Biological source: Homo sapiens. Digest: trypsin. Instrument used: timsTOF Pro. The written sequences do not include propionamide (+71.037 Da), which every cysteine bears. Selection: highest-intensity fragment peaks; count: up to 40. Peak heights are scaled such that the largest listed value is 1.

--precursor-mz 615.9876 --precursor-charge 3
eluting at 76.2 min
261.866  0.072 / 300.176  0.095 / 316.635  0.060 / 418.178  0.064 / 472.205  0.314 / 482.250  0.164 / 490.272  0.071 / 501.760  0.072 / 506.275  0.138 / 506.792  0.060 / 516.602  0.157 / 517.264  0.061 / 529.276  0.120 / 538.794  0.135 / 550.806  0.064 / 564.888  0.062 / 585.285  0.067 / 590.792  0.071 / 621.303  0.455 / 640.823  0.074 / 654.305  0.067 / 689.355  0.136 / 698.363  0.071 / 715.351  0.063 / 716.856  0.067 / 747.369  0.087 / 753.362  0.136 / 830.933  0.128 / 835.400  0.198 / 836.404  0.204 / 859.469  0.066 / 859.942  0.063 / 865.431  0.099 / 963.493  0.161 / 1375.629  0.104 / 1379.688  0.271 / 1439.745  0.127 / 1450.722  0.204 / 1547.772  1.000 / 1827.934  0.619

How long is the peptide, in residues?
It contains 17 residues.

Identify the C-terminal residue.
Arginine (R)

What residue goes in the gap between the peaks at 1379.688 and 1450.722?
A residue mass of 71.037, that of alanine (A), matches the observed gap of 71.034.

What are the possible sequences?
QGLPATSDIKDVDSLMR
Assignment confidence: 99%

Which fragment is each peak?
y4 at 506.275, y5 at 621.303, y7 at 835.400, y8 at 963.493, y8^2 at 482.250, y9^2 at 538.794, y12 at 1379.688, y13 at 1450.722, y14 at 1547.772, y15^2 at 830.933, y13-H2O^2 at 716.856, int. PATSD at 472.205, int. PATSDI at 585.285, y7 isotope at 836.404

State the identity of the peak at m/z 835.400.
m/z 835.400 is due to y7, that is, the last 7 residues (DVDSLMR), charge 1+.

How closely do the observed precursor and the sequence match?
Calculated m/z: 615.9840; error: +5.8 ppm.

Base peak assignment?
Identity of m/z 1547.772: y14 - the last 14 residues (PATSDIKDVDSLMR), charge 1+.